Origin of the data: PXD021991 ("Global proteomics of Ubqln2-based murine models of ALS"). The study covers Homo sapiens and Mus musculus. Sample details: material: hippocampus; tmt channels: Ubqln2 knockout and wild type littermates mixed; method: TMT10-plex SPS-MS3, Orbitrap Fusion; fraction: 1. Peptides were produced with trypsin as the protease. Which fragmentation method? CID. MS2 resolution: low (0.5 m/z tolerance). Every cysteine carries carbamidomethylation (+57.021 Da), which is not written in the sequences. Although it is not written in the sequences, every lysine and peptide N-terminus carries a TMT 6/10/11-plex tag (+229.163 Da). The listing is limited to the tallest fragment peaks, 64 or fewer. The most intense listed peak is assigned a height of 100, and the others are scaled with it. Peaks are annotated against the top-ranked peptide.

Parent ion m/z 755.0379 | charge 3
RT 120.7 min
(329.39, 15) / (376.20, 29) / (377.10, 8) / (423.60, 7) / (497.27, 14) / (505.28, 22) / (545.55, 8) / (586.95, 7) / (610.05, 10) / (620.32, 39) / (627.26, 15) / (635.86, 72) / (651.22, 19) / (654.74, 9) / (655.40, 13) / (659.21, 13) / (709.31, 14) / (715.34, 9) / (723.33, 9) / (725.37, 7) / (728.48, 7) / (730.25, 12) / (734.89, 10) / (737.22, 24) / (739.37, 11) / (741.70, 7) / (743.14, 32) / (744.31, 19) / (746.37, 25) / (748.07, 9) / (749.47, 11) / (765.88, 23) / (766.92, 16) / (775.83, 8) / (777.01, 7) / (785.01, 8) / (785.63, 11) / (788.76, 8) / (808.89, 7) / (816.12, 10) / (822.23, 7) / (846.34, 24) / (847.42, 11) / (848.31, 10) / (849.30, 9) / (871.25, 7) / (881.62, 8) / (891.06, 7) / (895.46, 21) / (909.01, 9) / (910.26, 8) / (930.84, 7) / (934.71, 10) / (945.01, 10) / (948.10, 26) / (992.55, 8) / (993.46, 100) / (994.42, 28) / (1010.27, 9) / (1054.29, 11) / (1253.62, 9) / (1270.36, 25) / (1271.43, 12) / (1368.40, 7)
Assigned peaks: y1 (376.20), y1 M+1 (377.10), y2 (505.28), y3 (620.32), y8++ (635.86), y9++ (709.31), b11++ (822.23), b5 (846.34), b5 M+1 (847.42), y5 (895.46), y6-H2O (992.55), b6 (993.46), b6 M+1 (994.42), b8 (1253.62)
Candidate: EWTEAFPYDFQDEK
Confidence: secure, 99%
PTMs: only the fixed ones | Error: +1.4 ppm | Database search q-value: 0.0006 | Precursor neutral mass: 2262.092 Da